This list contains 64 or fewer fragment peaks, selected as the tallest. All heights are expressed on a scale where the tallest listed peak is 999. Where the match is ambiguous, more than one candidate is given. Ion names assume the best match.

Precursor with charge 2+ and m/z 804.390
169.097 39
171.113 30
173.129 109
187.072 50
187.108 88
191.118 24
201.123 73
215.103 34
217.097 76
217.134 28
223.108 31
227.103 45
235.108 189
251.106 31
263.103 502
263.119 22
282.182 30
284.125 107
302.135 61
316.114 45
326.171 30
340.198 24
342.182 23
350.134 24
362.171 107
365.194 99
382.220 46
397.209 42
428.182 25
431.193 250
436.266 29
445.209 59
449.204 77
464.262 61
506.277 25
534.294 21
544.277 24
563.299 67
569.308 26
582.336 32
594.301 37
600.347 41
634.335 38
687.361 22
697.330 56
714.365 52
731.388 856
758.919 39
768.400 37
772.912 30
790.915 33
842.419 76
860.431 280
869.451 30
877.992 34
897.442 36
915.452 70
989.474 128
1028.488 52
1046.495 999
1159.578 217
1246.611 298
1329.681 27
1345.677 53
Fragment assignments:
251.106: y2
506.277: y4
563.299: y5
634.335: y6
731.388: y7
860.431: y8
989.474: y9
1046.495: y10
1159.578: y11
1246.611: y12
1345.677: y13
263.103: b2
362.171: b3
449.204: b4
714.365: y7-NH3
842.419: y8-H2O
1028.488: y10-H2O
431.193: b4-H2O
544.277: b5-H2O
235.108: a2
169.097: int PA
171.113: int IG
173.129: int SI-CO
187.072: int GE
187.108: int VS
201.123: int SI
215.103: int DV
227.103: int EP
284.125: int DVS-H2O
302.135: int DVS
316.114: int GEE
382.220: int PAGR
582.336: int PAGRVT
Putative peptide: FDVSIGEEPAGRVTM
ID confidence: 99%
Molecular formula: C69H110N18O24S | Calculated monoisotopic mass: 1606.7661 Da | Intensity explained: 81% | Backbone bonds with an ion: 11 of 14 | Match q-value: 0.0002 | Taxon: Caenorhabditis elegans | Peptide ends: one end was not made by the enzyme

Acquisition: In terms of species, the sample is from Caenorhabditis elegans. The study asks whether the disordered C-terminal domain of the synaptonemal complex protein SYP-4 carries phosphorylation sites that regulate meiotic crossovers in C. elegans. HA-tagged SYP-4 was immunoprecipitated from meiotic nuclei of synchronised young adults (three biological replicates; two trypsin-digested, one chymotrypsin-digested) and analysed for phosphosites. There are no treatment or genotype comparisons. Recorded for this sample: strain: syp-4::ha(ie29); gfp::cosa-1(meIs8); genotype: HA-tagged SYP-4, GFP-tagged COSA-1; material: meiotic nuclei from germline; time: young adult (48 hours after L1); medium: peptone-enriched nematode growth medium with E. coli OP50; treatment: bait: anti-HA antibody (SYP-4::HA); extract: anti-HA immunoprecipitation, in-gel digestion. The protein sample was treated with chymotrypsin for digestion.